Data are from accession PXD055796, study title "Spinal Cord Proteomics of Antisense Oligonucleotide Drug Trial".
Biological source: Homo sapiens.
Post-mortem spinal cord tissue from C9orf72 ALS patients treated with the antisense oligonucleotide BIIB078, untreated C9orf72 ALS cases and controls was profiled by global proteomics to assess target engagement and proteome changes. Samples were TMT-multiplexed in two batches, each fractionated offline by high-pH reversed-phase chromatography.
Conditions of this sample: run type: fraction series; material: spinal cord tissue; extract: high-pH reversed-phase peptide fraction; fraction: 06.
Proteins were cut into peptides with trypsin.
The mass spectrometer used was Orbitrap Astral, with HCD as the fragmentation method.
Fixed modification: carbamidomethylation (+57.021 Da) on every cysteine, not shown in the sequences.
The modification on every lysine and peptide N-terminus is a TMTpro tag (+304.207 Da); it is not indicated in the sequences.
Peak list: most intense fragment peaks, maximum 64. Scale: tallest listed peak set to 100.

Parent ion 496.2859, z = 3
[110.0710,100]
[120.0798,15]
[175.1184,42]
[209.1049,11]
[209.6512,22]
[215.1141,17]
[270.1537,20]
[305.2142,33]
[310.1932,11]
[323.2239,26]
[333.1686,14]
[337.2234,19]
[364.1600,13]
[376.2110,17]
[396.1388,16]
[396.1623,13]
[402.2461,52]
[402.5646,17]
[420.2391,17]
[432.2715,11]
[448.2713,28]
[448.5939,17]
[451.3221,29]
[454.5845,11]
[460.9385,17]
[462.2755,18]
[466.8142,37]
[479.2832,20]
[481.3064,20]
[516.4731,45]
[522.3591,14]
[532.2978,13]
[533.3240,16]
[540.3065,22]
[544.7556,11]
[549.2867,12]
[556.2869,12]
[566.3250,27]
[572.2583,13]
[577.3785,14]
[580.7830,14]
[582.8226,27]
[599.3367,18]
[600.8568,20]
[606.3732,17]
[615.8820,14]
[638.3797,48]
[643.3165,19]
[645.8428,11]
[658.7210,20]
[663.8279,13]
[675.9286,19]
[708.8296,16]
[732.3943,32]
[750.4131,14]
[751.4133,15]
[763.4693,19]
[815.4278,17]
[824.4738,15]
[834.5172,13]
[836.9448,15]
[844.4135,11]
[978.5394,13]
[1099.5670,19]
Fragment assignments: 175.1184 y1 +R, 402.2461 y4 +AVG, 270.1537 y5++ +H, 638.3797 y6 +V, 824.4738 y8 +SV, 978.5394 y10 +GP, 566.3250 b3 +GFG, 750.4131 b5 +PS, 215.1141 y2-NH3, 732.3943 b5-H2O, 481.3064 a2, 110.0710 Imm-H, 120.0798 Imm-F, 305.2142 whole tag
Proposed sequence: GFGPSVVHAVGR - very strong, 99%
Modifications: only the fixed ones
Formula: C61[13C]7H108N18[15N]2O17
Precursor neutral mass: 1485.836 Da